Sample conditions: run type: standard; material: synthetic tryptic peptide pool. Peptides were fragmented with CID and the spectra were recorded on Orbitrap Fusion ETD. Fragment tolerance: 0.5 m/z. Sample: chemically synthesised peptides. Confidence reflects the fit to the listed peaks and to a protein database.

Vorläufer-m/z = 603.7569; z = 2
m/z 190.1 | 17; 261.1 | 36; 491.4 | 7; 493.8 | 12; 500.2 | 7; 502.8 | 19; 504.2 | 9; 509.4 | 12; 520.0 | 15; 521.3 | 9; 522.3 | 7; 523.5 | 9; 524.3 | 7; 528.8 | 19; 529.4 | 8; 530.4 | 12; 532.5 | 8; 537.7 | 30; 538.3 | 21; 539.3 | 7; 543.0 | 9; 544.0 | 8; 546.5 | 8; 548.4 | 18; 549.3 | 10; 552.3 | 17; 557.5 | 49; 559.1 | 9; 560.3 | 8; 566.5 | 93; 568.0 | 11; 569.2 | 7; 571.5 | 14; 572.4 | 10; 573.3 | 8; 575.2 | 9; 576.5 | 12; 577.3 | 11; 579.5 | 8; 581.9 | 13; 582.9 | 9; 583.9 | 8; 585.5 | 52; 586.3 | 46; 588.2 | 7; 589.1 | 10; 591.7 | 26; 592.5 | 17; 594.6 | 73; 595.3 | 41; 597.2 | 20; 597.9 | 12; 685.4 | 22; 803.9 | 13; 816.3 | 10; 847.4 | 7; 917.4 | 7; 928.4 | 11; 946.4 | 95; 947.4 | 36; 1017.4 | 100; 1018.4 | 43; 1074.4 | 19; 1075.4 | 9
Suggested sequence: DSSTMSHTVAGGG, 0.99
Formula: C46H75N15O21S
Calculated mass: 1205.4983 Da
Precursor error: +0.8 ppm
Explained intensity: 51%
Cleavages seen: 10 of 12
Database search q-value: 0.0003
Observed mass: 1205.499 Da
Fragment assignments: {"1017.4": "b10", "946.4": "b9", "566.5": "b12(2+)", "594.6": "precursor-H2O(2+)", "1018.4": "b10 iso1", "947.4": "b9 iso1", "261.1": "y4", "537.7": "b11(2+)", "685.4": "y8", "1074.4": "b11", "502.8": "y11(2+)", "190.1": "y3", "509.4": "b10(2+)", "928.4": "b9-H2O", "816.3": "y9", "1075.4": "b11 iso1", "504.2": "b5-H2O", "546.5": "y12(2+)", "847.4": "b8", "500.2": "b10-H2O(2+)", "917.4": "y10"}